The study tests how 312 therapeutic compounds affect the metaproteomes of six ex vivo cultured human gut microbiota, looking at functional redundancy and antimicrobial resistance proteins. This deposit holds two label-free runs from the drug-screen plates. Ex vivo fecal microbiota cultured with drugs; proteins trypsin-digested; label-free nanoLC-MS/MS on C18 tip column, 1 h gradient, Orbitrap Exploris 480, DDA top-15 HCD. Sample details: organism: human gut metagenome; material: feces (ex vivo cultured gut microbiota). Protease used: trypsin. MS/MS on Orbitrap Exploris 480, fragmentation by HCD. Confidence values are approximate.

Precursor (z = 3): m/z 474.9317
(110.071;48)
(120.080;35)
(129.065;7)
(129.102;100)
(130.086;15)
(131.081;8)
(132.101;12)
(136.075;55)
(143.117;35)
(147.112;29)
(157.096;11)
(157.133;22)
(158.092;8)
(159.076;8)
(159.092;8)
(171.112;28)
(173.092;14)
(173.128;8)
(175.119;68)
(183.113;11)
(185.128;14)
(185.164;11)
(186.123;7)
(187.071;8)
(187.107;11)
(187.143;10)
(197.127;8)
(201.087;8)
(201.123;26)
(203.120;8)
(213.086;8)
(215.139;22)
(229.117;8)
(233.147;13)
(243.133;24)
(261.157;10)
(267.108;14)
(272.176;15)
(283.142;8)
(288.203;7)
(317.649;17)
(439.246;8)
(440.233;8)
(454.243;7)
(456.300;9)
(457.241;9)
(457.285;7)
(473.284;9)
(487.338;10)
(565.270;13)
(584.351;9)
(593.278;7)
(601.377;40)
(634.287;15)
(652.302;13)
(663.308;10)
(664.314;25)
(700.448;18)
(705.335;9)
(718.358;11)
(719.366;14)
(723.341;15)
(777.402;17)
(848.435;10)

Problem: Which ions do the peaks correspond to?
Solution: 147.112 is y(1) +K, 487.338 is y(4) +ALR, 601.377 is y(5) +N, 700.448 is y(6) +V, 267.108 is b(2) +HE, 565.270 is b(5) +IGQ, 283.142 is b(5)(2+), 652.302 is b(6) +S, 723.341 is b(7) +A, 129.102 is y(1)-H2O, 130.086 is y(1)-NH3, 584.351 is y(5)-NH3, 634.287 is b(6)-H2O, 317.649 is b(6)-H2O(2+), 705.335 is b(7)-H2O, 110.071 is immonium H

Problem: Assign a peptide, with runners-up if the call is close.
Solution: HEIGQSAVNALRK
Probability correct: 0.99

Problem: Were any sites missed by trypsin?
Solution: 1; cleavage was missed after R12.

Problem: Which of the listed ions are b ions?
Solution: b2, b5, b6 and b7.

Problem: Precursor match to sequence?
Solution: Calculation gives m/z 474.9319, hence an error of -0.4 ppm.